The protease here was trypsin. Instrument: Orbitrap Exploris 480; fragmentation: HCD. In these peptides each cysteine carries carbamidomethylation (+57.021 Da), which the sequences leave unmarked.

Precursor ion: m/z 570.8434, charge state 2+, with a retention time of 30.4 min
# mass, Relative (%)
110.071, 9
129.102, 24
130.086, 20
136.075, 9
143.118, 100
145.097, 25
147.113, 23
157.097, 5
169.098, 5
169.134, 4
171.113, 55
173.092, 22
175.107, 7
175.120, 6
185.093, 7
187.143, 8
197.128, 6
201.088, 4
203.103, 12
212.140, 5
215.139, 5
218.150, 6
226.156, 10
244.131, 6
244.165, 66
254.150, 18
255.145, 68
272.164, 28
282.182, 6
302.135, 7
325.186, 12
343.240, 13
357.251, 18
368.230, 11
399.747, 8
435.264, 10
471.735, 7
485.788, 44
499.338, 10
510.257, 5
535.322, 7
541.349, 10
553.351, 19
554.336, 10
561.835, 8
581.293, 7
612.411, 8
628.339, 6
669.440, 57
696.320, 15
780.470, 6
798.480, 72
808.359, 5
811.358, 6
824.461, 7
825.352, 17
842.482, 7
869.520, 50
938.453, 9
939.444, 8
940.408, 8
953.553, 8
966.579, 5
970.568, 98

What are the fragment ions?
147.113 is y1, 499.338 is y4, 669.440 is y6, 798.480 is y7, 399.747 is y7^2+, 869.520 is y8, 435.264 is y8^2+, 970.568 is y9, 485.788 is y9^2+, 535.322 is y10^2+, 171.113 is b2, 129.102 is y1-H2O, 130.086 is y1-NH3, 780.470 is y7-H2O, 254.150 is b3-H2O, 325.186 is b4-H2O, 143.118 is a2, 244.165 is a3, 561.835 is precursor-H2O^2+, 145.097 is int TA-CO, 169.134 is int PV-CO, 173.092 is int TA, 197.128 is int PV, 201.088 is int AE, 302.135 is int TAE

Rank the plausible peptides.
AVTAEGLRPVK
Est. probability: 0.98

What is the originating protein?
DNA damage-binding protein 1 isoform X1 (ddb1, A0AC58HT31), residues 43 to 53.